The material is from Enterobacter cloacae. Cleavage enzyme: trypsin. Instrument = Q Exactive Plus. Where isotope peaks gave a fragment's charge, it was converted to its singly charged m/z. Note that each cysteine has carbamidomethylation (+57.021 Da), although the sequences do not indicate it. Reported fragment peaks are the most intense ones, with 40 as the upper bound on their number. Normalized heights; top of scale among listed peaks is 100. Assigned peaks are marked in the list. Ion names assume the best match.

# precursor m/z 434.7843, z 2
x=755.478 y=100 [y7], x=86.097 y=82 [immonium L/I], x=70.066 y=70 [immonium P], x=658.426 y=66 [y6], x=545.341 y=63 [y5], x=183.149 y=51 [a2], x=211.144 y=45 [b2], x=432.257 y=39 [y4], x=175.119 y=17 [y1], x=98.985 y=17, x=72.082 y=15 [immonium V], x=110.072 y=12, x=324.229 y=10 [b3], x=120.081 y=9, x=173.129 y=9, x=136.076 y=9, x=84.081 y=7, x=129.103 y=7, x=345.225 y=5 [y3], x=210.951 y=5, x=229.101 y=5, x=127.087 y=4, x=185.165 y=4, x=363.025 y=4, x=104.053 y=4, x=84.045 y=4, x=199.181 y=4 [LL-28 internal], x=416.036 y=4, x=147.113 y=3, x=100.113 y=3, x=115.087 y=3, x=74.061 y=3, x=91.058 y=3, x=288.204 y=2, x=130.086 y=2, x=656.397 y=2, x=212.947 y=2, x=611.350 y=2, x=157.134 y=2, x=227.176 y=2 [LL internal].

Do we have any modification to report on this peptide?
No, none.

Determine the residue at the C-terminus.
That is arginine (R).

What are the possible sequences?
LPLLSAVR
P(correct): 0.98